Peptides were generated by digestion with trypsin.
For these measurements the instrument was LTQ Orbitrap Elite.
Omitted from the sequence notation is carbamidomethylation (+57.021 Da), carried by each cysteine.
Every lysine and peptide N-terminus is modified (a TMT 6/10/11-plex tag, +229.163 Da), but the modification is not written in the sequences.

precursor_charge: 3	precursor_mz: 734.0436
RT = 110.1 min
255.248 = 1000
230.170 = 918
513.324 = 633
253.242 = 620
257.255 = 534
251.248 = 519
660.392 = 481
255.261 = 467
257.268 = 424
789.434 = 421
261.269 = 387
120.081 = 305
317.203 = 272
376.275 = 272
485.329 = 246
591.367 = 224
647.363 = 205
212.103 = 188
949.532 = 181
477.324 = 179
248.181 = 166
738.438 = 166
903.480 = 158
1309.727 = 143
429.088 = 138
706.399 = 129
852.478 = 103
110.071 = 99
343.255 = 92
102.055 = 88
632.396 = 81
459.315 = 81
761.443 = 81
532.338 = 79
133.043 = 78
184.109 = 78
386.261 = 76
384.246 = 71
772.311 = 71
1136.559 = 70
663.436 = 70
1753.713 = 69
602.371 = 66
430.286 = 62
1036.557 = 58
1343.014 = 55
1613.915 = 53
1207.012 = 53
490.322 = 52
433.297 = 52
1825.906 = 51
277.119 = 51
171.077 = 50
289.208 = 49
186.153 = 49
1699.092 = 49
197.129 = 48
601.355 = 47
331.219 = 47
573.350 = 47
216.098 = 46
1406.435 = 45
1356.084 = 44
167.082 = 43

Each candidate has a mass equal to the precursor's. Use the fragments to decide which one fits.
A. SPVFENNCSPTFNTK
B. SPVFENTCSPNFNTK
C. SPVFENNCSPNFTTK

Answer: B (SPVFENTCSPNFNTK). Ion types: b and y; matched: 9 for A, 12 for B and 7 for C.

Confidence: secure
Peak labels: {"Imm-E": 102.055, "Imm-F": 120.081, "Imm-C(cam)": 133.043, "cleaved tag": 230.170, "a1": 289.208, "b1": 317.203, "y1": 376.275, "a2": 386.261, "y2-H2O": 459.315, "y2": 477.324, "a3": 485.329, "b3": 513.324, "y3": 591.367, "a4": 632.396, "b4": 660.392, "y4": 738.438, "a5": 761.443, "b5": 789.434, "y5": 852.478, "b6": 903.480, "y6": 949.532, "y7": 1036.557}